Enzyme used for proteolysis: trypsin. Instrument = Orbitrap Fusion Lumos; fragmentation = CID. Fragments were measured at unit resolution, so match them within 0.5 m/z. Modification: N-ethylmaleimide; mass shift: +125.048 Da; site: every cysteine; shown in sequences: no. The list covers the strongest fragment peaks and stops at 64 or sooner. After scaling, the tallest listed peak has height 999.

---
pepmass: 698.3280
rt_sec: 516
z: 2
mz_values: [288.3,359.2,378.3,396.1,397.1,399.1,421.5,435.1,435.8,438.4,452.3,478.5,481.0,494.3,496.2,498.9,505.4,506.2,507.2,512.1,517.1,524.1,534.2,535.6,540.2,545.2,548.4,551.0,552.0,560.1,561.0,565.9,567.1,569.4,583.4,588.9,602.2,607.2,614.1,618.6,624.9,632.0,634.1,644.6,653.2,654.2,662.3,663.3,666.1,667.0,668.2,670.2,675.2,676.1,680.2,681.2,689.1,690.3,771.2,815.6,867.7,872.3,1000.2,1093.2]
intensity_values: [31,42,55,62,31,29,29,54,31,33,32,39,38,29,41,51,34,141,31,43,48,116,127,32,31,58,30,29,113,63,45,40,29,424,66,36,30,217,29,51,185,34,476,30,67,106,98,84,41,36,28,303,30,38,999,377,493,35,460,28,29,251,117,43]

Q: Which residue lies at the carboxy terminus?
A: Arginine [R].

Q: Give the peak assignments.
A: y3 = 359.2, y5 = 545.2, y7 = 771.2, y8 = 872.3, y9 = 1000.2, y10++ = 569.4, y11++ = 634.1, b3 = 396.1, b4 = 524.1, b4-H2O = 506.2, b5-H2O = 607.2, b5 or y11-H2O++ = 624.9, precursor-H2O++ = 689.1

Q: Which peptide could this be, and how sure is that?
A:
- EEHQTPEGEALR (confidence 0.99)